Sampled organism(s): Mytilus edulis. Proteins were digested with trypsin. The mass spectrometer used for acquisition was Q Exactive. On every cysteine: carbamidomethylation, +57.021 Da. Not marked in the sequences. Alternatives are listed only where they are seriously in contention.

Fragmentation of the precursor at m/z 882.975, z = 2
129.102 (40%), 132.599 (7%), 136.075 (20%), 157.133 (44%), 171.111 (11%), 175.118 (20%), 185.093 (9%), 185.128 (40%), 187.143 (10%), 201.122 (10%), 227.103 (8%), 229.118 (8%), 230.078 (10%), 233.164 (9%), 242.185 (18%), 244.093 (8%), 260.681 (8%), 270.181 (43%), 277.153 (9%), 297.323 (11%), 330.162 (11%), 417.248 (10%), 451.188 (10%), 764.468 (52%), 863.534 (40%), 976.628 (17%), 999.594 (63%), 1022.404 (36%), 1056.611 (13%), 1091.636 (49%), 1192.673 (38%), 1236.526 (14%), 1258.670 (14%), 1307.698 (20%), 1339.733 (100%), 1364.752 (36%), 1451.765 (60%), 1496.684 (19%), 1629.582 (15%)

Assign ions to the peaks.
136.08 [imm(Y)], 157.13 [a2], 175.12 [y1], 185.13 [b2], 201.12 [internal TV], 229.12 [internal DL], 330.16 [internal IES], 764.47 [y6], 863.53 [y7], 976.63 [y8], 1091.64 [y9], 1192.67 [y10], 1307.70 [y11], 1364.75 [y12], 1451.77 [y13]

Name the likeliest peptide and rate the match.
1) AIESGDTDLVYTVLLR (prob. 99%)

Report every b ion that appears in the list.
b2.

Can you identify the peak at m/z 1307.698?
The signal at m/z 1307.698 corresponds to y11, namely the last 11 residues (DTDLVYTVLLR), charge 1+.